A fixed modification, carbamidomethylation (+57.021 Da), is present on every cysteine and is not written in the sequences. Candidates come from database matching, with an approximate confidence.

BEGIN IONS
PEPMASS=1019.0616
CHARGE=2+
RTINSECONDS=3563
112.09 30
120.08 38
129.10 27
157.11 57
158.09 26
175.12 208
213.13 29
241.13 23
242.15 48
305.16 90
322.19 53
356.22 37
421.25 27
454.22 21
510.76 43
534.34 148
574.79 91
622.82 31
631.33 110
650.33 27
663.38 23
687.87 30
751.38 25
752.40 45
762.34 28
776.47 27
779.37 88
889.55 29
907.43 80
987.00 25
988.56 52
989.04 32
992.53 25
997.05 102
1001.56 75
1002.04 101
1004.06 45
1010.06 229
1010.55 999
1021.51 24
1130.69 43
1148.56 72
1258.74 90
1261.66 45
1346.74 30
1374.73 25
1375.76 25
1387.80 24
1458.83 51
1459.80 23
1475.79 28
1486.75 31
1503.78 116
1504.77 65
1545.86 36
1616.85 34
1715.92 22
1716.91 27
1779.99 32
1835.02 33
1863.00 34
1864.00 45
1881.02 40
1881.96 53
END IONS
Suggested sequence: RTSFSAEQLQLLELVFR
Assignment confidence: firm, 99%
Also possible: none close
Explained intensity: 82%
Bond coverage: 14 of 16
Precursor neutral mass: 2036.109 Da
Residues the ladder does not order: T2-F4
Assignments:
175.12	y1
322.19	y2
421.25	y3
534.34	y4
663.38	y5
776.47	y6
889.55	y7
1130.69	y9
1258.74	y10
1387.80	y11
1458.83	y12
1545.86	y13
1881.02	y16
650.33	b6
779.37	b7
907.43	b8
454.22	b8^2
510.76	b9^2
1148.56	b10
574.79	b10^2
1261.66	b11
631.33	b11^2
1374.73	b12
687.87	b12^2
1503.78	b13
752.40	b13^2
1616.85	b14
1715.92	b15
1863.00	b16
157.11	y1-18
158.09	y1-17
305.16	y2-17
1864.00	y16-17
241.13	b2-17
762.34	b7-17
622.82	b11-17^2
1486.75	b13-17
751.38	a7
1346.74	a12
1475.79	a13
1010.06	prec-18^2
1010.55	prec-17^2
242.15	int QL
356.22	int LLE
112.09	imm(R-17)
120.08	imm(F)
1716.91	b15 isotope

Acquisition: Sample details: run type: standard. Fragmentation by HCD. No biological sample was used; the peptides were synthesised.